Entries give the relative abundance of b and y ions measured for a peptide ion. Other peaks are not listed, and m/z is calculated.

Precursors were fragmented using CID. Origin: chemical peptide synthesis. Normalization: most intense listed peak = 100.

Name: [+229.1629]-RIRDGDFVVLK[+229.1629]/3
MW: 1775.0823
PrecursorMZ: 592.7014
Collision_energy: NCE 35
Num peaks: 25
294.718 1 y3^2
328.232 16 b3^2
344.252 5 y4^2
376.276 27 y1
386.271 37 b1
414.256 13 b5^2
417.786 3 y5^2
471.770 100 b6^2
475.300 1 y6^2
489.360 25 y2
499.355 3 b2
545.304 11 b7^2
561.324 2 y8^2
588.428 10 y3
639.374 2 y9^2
644.372 12 b9^2
655.456 1 b3
687.497 11 y4
695.916 10 y10^2
700.914 7 b10^2
770.483 3 b4
834.565 87 y5
942.532 1 b6
1006.613 14 y7
1121.640 3 y8

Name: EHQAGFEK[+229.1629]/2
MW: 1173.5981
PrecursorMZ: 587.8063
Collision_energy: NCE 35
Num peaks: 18
262.117 2 b5^2
267.109 35 b2
335.651 4 b6^2
355.208 5 y4^2
376.276 83 y1
390.726 4 y5^2
395.167 31 b3
400.172 16 b7^2
454.756 14 y6^2
466.204 20 b4
505.318 67 y2
523.226 38 b5
652.387 37 y3
670.294 21 b6
709.408 84 y4
780.445 100 y5
799.337 15 b7
908.504 57 y6

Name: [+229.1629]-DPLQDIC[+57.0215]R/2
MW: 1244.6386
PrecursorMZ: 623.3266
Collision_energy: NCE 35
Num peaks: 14
335.150 2 y2
345.197 63 b1
346.163 5 y5^2
442.250 1 b2
448.234 77 y3
555.334 6 b3
563.261 4 y4
683.393 9 b4
691.319 3 y5
798.419 89 b5
804.403 1 y6
901.456 100 y7
911.504 14 b6
1071.534 7 b7

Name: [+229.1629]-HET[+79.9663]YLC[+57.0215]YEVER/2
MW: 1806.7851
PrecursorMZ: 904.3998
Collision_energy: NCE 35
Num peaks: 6
367.229 1 b1
496.272 1 b2
840.349 2 b4
855.367 100 y6
968.451 1 y7
1131.514 7 y8

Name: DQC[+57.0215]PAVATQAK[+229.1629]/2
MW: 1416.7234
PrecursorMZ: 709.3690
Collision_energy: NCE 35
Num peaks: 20
244.093 7 b2
376.276 23 y1
404.123 35 b3
447.313 33 y2
507.811 17 y8^2
572.213 8 b5
575.371 20 y3
587.826 77 y9^2
651.856 5 y10^2
671.282 55 b6
676.419 48 y4
742.319 19 b7
747.456 100 y5
843.367 9 b8
846.525 16 y6
917.562 3 y7
971.425 13 b9
1014.615 78 y8
1042.462 13 b10
1174.645 5 y9

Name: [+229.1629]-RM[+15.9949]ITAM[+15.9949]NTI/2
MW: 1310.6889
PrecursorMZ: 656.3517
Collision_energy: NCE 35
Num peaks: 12
386.271 9 b1
409.741 4 b5^2
483.259 9 b6^2
494.228 9 y4
540.281 35 b7^2
565.265 4 y5
590.804 100 b8^2
646.391 13 b3
666.313 4 y6
747.438 9 b4
818.476 9 b5
965.511 9 b6

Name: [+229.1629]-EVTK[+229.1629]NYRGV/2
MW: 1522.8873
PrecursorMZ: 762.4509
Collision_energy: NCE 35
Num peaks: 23
247.640 21 y4^2
304.661 1 y5^2
331.209 4 y3
359.213 16 b1
458.281 16 b2
458.797 4 b4^2
483.290 2 y6^2
494.272 16 y4
515.818 8 b5^2
533.814 15 y7^2
559.329 18 b3
583.348 55 y8^2
597.350 17 b6^2
608.315 15 y5
675.401 100 b7^2
703.911 48 b8^2
916.587 10 b4
965.573 8 y6
1030.630 10 b5
1066.621 23 y7
1165.689 16 y8
1193.693 2 b6
1349.794 12 b7